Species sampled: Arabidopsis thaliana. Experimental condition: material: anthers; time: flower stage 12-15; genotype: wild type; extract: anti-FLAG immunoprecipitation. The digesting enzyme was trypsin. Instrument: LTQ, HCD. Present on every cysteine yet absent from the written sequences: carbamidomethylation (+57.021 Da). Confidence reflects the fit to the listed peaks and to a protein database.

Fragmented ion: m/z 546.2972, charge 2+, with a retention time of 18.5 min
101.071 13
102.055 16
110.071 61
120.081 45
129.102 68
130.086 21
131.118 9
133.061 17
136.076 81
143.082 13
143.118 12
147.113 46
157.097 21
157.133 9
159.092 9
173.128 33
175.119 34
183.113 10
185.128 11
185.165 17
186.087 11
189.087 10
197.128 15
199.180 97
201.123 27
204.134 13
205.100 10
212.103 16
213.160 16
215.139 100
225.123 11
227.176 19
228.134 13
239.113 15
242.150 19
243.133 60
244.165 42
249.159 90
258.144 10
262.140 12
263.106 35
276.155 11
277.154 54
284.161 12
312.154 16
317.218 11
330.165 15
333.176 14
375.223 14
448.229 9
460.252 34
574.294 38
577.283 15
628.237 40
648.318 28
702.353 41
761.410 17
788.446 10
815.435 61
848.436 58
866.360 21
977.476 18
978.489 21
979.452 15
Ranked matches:
#1 LYLQNPSTR | 0.99
Modifications: none
Elemental formula: C48H78N14O15
Monoisotopic mass: 1090.5771 Da
Bonds covered: 5 of 8
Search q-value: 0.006
Stretches of unproven order: L1-Y2, P6-T8
Assigned peaks: 101.071: immonium Q, 136.076: immonium Y, 175.119: y1, 249.159: a2, 277.154: b2, 460.252: y4, 574.294: y5, 702.353: y6, 815.435: y7